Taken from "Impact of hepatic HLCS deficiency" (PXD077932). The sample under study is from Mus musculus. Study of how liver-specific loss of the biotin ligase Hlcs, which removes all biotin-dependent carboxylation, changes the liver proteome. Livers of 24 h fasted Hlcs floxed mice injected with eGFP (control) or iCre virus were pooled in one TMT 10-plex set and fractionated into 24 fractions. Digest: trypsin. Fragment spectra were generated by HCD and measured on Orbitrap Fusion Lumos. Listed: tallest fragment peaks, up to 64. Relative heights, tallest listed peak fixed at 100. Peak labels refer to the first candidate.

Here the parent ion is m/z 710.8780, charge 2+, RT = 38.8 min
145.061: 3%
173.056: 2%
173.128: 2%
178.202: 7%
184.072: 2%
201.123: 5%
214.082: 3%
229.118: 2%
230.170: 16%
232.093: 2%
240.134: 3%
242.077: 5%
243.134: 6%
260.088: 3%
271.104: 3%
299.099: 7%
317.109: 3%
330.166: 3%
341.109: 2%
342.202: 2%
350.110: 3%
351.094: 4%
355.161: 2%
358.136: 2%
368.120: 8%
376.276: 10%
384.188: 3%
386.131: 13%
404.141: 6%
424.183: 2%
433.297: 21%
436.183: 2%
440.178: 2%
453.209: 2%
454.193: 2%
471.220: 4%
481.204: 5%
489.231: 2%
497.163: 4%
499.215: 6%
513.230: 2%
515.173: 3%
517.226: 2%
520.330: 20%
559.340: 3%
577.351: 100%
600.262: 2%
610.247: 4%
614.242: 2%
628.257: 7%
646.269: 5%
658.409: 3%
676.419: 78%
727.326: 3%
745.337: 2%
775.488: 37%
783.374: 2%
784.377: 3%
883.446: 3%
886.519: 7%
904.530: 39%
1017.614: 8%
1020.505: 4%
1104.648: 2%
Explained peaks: 376.276 (y1); 433.297 (y2); 520.330 (y3); 577.351 (y4); 676.419 (y5); 775.488 (y6); 904.530 (y7); 1017.614 (y8); 1104.648 (y9); 173.056 (b2); 260.088 (b3); 317.109 (b4); 404.141 (b5); 517.226 (b6); 646.269 (b7); 745.337 (b8); 559.340 (y4-H2O); 658.409 (y5-H2O); 886.519 (y7-H2O); 242.077 (b3-H2O); 299.099 (b4-H2O); 386.131 (b5-H2O); 499.215 (b6-H2O); 628.257 (b7-H2O); 727.326 (b8-H2O); 145.061 (a2); 232.093 (a3); 489.231 (a6); 173.128 (internal SI-CO); 201.123 (internal SI); 229.118 (internal EV); 243.134 (internal IE); 330.166 (internal SIE); 342.202 (internal IEV); 230.170 (whole tag)
Suggested sequence: DGSGSIEVVGSGK[TMT6plex] [secure]
Formula: C56[13C]4H102N15[15N]O23 | Monoisotopic mass: 1419.7408 Da | Intensity explained: 83% | Bonds covered: 11 of 12